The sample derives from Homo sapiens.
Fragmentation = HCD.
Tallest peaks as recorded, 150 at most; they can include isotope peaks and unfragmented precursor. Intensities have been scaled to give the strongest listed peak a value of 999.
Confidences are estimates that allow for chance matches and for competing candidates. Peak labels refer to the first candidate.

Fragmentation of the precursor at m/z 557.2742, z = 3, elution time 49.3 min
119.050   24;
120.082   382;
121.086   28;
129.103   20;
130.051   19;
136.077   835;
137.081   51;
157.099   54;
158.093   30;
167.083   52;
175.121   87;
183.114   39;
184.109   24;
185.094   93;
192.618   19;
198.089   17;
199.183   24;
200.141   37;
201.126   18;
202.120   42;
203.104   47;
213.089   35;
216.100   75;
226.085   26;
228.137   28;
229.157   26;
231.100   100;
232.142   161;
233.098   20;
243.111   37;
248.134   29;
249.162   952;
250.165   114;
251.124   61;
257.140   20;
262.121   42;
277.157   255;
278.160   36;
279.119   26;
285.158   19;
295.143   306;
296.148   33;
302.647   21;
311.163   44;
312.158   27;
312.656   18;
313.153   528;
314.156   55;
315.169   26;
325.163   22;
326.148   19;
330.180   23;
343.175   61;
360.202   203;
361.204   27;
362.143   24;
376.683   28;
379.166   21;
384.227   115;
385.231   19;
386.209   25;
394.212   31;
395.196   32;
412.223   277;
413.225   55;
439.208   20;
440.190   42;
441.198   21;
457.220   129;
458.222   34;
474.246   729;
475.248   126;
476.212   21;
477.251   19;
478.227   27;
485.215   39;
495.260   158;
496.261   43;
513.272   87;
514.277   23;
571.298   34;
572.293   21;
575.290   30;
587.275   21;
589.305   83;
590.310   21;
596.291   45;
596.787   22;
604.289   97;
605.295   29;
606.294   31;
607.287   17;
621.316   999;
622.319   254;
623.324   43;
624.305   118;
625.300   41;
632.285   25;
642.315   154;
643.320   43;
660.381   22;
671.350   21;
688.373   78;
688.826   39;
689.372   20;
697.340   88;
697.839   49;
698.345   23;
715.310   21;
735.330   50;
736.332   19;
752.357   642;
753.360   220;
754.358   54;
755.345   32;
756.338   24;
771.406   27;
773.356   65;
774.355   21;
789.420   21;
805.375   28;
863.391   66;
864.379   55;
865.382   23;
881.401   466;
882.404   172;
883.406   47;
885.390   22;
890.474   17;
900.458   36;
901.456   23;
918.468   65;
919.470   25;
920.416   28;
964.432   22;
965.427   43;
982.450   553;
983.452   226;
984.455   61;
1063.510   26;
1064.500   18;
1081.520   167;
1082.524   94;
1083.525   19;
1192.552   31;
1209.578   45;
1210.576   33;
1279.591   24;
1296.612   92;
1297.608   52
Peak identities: 120.082 imm F, 121.086 imm F M+1, 136.077 imm Y, 137.081 imm Y M+1, 157.099 int(PS-CO), 158.093 y1-NH3+, 167.083 int(PS-H2O), 175.121 y1+, 183.114 int(VT-H2O), 185.094 int(PS), 198.089 int(SQ-H2O), 200.141 int(QV-CO), 201.126 int(VT), 203.104 int(TE-CO), 213.089 int(TE-H2O), 216.100 int(SQ), 228.137 int(QV), 231.100 int(TE), 232.142 y2+, 243.111 int(NQ), 249.162 a2+, 250.165 a2+ M+1, 251.124 int(MF-CO), 262.121 int(FN), 277.157 b2+, 278.160 b2+ M+1, 279.119 int(MF), 295.143 int(PSQ-H2O), 296.148 int(PSQ-H2O) M+1, 302.647 y5-NH3++, 311.163 y5++, 313.153 int(PSQ), 314.156 int(PSQ) M+1, 315.169 int(SQV), 343.175 y3-NH3+, 360.202 y3+, 361.204 y3+ M+1, 362.143 int(TEM), 376.683 y6++, 412.223 int(PSQV), 413.225 int(PSQV) M+1, 457.220 y4-NH3+, 458.222 y4-NH3+ M+1, 474.246 y4+, 475.248 y4+ M+1, 513.272 int(PSQVT), 514.277 int(PSQVT) M+1, 571.298 b5-H2O+, 589.305 b5+, 590.310 b5+ M+1, 596.291 y10-H2O++, 596.787 y10-H2O++ M+1, 604.289 y5-NH3+, 605.295 y5-NH3+ M+1, 621.316 y5+, 622.319 y5+ M+1, 623.324 y5+ M+2, 642.315 int(PSQVTE), 643.320 int(PSQVTE) M+1, 660.381 a6+, 671.350 b6-NH3+, 688.373 b6+, 688.826 y12-NH3++, 689.372 b6+ M+1, 697.340 y12++, 697.839 y12++ M+1, 698.345 y12++ M+2, 735.330 y6-NH3+, 736.332 y6-NH3+ M+1, 752.357 y6+, 753.360 y6+ M+1, 754.358 y6+ M+2, 771.406 b7-H2O+, 789.420 b7+, 863.391 y7-H2O+, 864.379 y7-NH3+, 865.382 y7-NH3+ M+1, 881.401 y7+, 882.404 y7+ M+1, 883.406 y7+ M+2, 890.474 a8+, 900.458 b8-H2O+, 901.456 b8-H2O+ M+1, 918.468 b8+, 919.470 b8+ M+1, 964.432 y8-H2O+, 965.427 y8-NH3+, 982.450 y8+, 983.452 y8+ M+1, 984.455 y8+ M+2, 1063.510 y9-H2O+, 1064.500 y9-NH3+, 1081.520 y9+, 1082.524 y9+ M+1, 1083.525 y9+ M+2, 1192.552 y10-NH3+, 1209.578 y10+, 1210.576 y10+ M+1, 1279.591 y11-NH3+, 1296.612 y11+, 1297.608 y11+ M+1
Best candidate: YLPSQVTEMFNQGR - 99%
PTMs: none
Formula: C73H112N20O23S
Calculated mass: 1668.7930 Da
Error: +4.7 ppm
Intensity explained: 88%
Cleavages seen: 12 of 13
Neutral mass: 1668.801 Da
Residues whose order the peaks leave open: Y1-L2